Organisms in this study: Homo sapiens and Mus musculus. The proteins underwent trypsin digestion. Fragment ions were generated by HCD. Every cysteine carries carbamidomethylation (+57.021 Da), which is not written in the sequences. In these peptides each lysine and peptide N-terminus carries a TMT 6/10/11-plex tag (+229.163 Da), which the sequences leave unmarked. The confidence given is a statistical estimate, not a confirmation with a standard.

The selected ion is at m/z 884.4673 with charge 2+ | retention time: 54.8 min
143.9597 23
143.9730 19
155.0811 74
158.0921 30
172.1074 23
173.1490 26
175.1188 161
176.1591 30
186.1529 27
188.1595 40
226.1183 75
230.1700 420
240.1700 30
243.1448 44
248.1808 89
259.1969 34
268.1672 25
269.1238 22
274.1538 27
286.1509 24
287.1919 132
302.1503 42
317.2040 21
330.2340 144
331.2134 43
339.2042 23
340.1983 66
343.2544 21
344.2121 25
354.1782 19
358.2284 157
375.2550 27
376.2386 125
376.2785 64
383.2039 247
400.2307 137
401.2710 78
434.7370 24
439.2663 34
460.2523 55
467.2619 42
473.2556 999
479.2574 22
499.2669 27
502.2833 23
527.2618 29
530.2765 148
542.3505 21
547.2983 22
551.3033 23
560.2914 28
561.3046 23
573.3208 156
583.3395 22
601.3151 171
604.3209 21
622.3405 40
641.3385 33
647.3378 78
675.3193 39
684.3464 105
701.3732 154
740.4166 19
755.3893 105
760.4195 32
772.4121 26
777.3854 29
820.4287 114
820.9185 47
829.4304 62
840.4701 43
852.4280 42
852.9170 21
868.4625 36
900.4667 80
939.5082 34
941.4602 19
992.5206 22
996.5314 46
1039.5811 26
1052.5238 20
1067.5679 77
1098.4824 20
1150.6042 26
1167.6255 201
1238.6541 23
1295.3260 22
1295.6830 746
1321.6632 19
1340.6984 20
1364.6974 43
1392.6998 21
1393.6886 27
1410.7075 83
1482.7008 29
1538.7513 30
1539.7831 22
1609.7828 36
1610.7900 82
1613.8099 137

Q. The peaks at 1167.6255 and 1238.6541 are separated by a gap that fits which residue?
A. The match is alanine (A): gap 71.0286, residue mass 71.0371.

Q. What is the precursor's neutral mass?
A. 1766.920 Da, i.e. (m/z − 1.00728) × 2.

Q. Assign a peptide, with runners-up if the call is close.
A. GAN[Deamidated]GAPGIAGAPGFPGAR
Probability: 0.99
Other contenders: n/a

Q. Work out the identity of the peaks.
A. b3 at 473.2556, y15 at 1295.6830, whole tag at 230.1700, y4-NH3 at 383.2039, y13 at 1167.6255, b5 at 601.3151, y1 at 175.1188, b2 at 358.2284, a5 at 573.3208, y7 at 701.3732, b4 at 530.2765, a2 at 330.2340, y4 at 400.2307, b1 at 287.1919, y7-NH3 at 684.3464, b7 at 755.3893, y16 at 1410.7075, y10 at 900.4667, b11 at 1067.5679, internal-GAP at 226.1183, internal-PG at 155.0811, y9 at 829.4304, b10 at 996.5314, internal-PGIAGA at 467.2619, internal-PGF at 302.1503, b9 at 939.5082, a1 at 259.1969, y1-NH3 at 158.0921, internal-PGFPGA at 527.2618, y16-NH3 at 1393.6886, y13-NH3 at 1150.6042, y8 at 772.4121, internal-PGI at 268.1672, y3-NH3 at 286.1509, internal-APGI at 339.2042, y14 at 1238.6541, a4 at 502.2833, y5 at 547.2983, y6 at 604.3209